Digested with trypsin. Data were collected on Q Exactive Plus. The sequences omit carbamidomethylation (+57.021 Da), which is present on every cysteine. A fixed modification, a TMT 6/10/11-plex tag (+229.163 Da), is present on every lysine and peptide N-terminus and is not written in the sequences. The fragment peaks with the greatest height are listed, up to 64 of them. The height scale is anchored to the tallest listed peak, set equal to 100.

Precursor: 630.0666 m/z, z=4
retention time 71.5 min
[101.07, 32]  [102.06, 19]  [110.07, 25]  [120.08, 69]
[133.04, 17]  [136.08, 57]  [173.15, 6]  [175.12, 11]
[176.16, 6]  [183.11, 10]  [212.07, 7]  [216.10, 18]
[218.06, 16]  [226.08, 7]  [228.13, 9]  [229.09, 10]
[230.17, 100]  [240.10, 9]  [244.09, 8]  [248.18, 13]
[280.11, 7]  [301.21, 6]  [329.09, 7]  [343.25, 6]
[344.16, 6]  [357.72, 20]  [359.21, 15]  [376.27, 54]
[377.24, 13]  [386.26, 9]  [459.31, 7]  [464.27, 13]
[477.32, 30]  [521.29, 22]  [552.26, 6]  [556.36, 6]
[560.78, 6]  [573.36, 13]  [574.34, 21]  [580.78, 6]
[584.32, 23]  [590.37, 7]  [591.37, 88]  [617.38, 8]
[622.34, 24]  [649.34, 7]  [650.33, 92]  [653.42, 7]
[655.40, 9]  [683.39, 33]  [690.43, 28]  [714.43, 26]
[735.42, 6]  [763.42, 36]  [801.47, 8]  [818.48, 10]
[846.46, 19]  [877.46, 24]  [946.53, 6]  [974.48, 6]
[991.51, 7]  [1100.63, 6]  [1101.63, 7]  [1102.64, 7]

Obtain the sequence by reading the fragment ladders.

Precursor record: m/z 630.0666 | charge 4+ | neutral mass 2516.237 Da.

y ladder (C-terminus first), start = water + proton (19.018):
y1 376.27: +357.25 = K(+229.16)
y2 477.32: +101.05 = T
y3 591.37: +114.05 = N
y4 690.43: +99.06 = V
From: last y ion; to: whole peptide (MH+); difference: 1826.81 = unidentified residues

b series, N-terminal residue first, counted from a proton (1.007):
b1 377.24: +376.23 = F with the terminal +229.16
b2 464.27: +87.03 = S
b3 521.29: +57.02 = G
b4 650.33: +129.04 = E
b5 763.42: +113.09 = L/I
b6 877.46: +114.04 = N
b7 991.51: +114.05 = N

From b 991.51, y 690.43 and the neutral mass: 836.31 = unidentified residues

Together the steps give FSGELNN[836.31 Da]VNTK, with each open stretch written as its mass. Read L as L or I.

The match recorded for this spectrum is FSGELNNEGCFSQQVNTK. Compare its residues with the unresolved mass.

836.31: EGC[+57.0215]FSQQ, 836.312 by calculation
Calculated mass 2516.237 Da; observed 2516.237 Da.

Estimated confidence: 0.99
What each peak is:
376.27 y1
477.32 y2
591.37 y3
690.43 y4
377.24 b1
464.27 b2
521.29 b3
650.33 b4
763.42 b5
877.46 b6
991.51 b7
459.31 y2-H2O
573.36 y3-H2O
574.34 y3-NH3
801.47 y5-NH3
974.48 b7-NH3
622.34 a4
735.42 a5
216.10 internal-SQ
218.06 internal-GC
226.08 internal-NE-H2O
228.13 internal-LN
229.09 internal-NN
244.09 internal-NE
344.16 internal-SQQ
101.07 imm Q
102.06 imm E
120.08 imm F
133.04 imm C(cam)
230.17 cleaved tag